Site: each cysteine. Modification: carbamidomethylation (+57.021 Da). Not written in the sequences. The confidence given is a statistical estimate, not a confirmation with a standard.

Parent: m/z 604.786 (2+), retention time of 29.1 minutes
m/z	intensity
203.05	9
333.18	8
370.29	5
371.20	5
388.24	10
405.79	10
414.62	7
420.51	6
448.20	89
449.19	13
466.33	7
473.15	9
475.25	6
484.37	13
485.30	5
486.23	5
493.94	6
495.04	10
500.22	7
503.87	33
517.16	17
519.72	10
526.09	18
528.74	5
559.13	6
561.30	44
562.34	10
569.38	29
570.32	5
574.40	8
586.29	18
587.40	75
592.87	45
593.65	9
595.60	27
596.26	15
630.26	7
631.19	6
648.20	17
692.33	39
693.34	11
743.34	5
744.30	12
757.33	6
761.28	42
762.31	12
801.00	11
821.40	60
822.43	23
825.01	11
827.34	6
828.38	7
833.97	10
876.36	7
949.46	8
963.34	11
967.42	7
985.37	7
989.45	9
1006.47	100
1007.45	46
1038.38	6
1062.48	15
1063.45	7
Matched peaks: y3 +SVK (333.18); y4 +N[Deamidated] (448.20); y5 +I (561.30); y6 +M (692.33); y7 +E (821.40); y8 +Q (949.46); y8++ (475.25); y9 +G (1006.47); y9++ (503.87); y10++ +M (569.38); b2 +AM (203.05); b4 +GQ (388.24); b5 +E (517.16); b6 +M (648.20); b7 +I (761.28); b8 +N[Deamidated] (876.36); b9 +S (963.34); b10 +V (1062.48); y9-NH3 (989.45); b5-NH3 (500.22); b6-H2O (630.26); b7-H2O (743.34); b7-NH3 (744.30); prec-H2O++ (595.60); y4 M+1 (449.19); y5 M+1 (562.34); y6 M+1 (693.34); b7 M+1 (762.31); y7 M+1 (822.43); y9 M+1 (1007.45); b10 M+1 (1063.45)
Best match: AMGQEMIN[Deamidated]SVK, probability 0.99
PTMs: deamidation on N8 | Intensity explained: 66% | Bond coverage: 10 of 10 | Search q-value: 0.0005 | Species: Chlamydomonas reinhardtii | Measured neutral mass: 1207.557 Da

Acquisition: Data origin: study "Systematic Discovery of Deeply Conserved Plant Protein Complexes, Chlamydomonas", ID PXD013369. Sampled organism(s): Chlamydomonas reinhardtii. Co-fractionation mass spectrometry (CF-MS) of Chlamydomonas reinhardtii native protein extracts, used to find conserved plant protein complexes. Whole-organism extract of strain UTEX 90 was separated by size exclusion and by ion exchange chromatography. An attempted nuclear extract of the cell-wall-less strain UTEX 2337 was separated by size exclusion. Each fraction was analysed by LC-MS/MS. Recorded for this sample: run type: fraction series; material: whole cells; fraction: 50. The protein sample was treated with trypsin for digestion. For these spectra the fragmentation method was CID. Fragment m/z values are accurate only to about 0.5.